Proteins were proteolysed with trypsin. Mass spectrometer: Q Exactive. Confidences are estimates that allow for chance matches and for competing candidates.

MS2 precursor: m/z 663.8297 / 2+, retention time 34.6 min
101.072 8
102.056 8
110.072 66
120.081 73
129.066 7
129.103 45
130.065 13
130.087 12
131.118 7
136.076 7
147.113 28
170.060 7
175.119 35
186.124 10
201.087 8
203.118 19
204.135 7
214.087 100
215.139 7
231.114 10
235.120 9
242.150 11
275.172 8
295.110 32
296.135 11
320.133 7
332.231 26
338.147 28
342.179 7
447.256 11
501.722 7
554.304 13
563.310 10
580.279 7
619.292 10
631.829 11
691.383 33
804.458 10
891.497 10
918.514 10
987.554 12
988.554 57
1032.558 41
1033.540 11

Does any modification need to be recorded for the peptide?
Yes, specifically oxidation on M2.

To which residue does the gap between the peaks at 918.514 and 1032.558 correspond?
The residue mass of asparagine (N) is 114.043, which matches the gap of 114.044.

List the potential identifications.
1. FM[+15.9949]NNLMIDGKK (prob. 0.98)

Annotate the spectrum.
120.081 [imm(F)] | 129.103 [y1-H2O] | 1032.558 [y9] | 691.383 [y6] | 295.110 [b2] | 147.113 [y1] | 332.231 [y3] | 130.087 [y1-NH3] | 631.829 [precursor-CH4SO 2+] | 447.256 [y4] | 231.114 [b2-CH4SO] | 804.458 [y7] | 918.514 [y8] | 342.179 [int(NNL)]

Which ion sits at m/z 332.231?
You are looking at y3 at m/z 332.231, which corresponds to the last 3 residues (GKK), charge 1+.